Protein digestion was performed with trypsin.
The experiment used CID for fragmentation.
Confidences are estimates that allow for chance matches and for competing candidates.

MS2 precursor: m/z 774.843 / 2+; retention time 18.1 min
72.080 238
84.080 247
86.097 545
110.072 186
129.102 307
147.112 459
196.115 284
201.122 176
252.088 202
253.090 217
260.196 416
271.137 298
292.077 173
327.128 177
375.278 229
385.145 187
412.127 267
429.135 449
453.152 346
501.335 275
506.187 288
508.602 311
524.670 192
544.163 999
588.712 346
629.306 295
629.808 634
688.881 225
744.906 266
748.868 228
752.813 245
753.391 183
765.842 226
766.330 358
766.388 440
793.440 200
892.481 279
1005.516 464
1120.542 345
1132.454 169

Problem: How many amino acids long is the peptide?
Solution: Residues: 12.

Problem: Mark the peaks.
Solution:
147.112	y1
260.196	y2
501.335	y4
793.440	y6
1005.516	y8
1120.542	y9
629.306	y10 2+
292.077	b2
429.135	b3
544.163	b4
524.670	b8 2+
588.712	b9 2+
129.102	y1-H2O
765.842	prec-H2O 2+
766.330	prec-NH3 2+
253.090	internal HD
84.080	immonium K-NH3
86.097	immonium L/I
110.072	immonium H

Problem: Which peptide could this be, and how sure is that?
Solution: C[Carbamidomethyl]MHDPDYEQLLK, probability 0.99